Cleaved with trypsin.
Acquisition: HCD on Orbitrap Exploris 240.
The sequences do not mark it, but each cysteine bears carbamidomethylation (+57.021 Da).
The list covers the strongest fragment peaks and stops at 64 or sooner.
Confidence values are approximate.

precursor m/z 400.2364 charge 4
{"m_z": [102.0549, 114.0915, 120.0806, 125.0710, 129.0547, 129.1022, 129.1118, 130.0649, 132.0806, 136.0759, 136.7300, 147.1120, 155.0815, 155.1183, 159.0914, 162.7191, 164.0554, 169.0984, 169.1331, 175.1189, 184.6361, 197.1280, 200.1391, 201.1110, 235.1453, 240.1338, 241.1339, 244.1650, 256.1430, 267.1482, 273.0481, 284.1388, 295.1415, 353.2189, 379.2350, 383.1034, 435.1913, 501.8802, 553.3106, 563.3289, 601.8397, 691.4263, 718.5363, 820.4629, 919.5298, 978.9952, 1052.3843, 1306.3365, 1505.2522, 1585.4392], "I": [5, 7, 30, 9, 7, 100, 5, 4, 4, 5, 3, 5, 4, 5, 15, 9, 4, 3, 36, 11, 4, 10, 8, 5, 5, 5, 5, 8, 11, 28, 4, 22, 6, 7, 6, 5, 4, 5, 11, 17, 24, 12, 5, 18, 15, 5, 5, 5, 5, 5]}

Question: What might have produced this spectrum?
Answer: AKPVPWVEKYRPK (confidence 99%)

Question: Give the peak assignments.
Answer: Imm-E = 102.05 | y1-H2O+ = 129.10 | Imm-R = 129.11 | Imm-Y = 136.08 | y1+ = 147.11 | Imm-W = 159.09 | b2+ = 200.14 | y2+ = 244.17 | b4-NH3+ = 379.24 | y8++ = 553.31 | y4+ = 563.33 | y9++ = 601.84 | y5+ = 691.43 | y6+ = 820.46 | y7+ = 919.53